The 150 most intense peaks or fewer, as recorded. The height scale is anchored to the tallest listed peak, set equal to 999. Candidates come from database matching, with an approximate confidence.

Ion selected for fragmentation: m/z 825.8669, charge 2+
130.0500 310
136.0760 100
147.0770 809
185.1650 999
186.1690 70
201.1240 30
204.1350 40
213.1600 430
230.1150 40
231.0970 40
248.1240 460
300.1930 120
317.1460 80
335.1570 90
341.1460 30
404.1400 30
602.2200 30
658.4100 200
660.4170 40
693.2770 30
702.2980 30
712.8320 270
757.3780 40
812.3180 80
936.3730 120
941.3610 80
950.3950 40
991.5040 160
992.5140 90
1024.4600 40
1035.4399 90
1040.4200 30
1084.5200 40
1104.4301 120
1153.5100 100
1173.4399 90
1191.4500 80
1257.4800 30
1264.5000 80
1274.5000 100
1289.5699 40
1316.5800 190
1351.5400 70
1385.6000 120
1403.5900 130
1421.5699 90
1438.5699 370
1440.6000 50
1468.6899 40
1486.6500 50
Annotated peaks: 185.1650 = a_2, 147.0770 = y_1, 248.1240 = y_2, 213.1600 = b_2, 1438.5699 = y_13, 130.0500 = y_1-NH3, 1316.5800 = b_12, 1403.5900 = b_13, 300.1930 = b_3, 936.3730 = y_8, 1385.6000 = b_13-H2O, 136.0760 = imm Y, 1153.5100 = b_11, 335.1570 = y_3, 1035.4399 = y_9, 1421.5699 = y_13-NH3, 317.1460 = y_3-H2O, 1264.5000 = y_11, 186.1690 = a_2 isotope, 1351.5400 = y_12, 1486.6500 = b_14-H2O, 230.1150 = y_2-H2O, 231.0970 = y_2-NH3, 1024.4600 = b_10, 404.1400 = int. SSND, 702.2980 = b_13++
Proposed peptide: IVSSNDVGHDEYSTQ, probability 99%
Precursor mass error: +1.4 ppm; Bonds covered: 10 of 14; Organism: Mus musculus; Observed mass: 1649.719 Da

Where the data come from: Taxonomy: Mus musculus. Sample details: material: brain. enzyme=trypsin. The mass spectrometer used for acquisition was Q Exactive.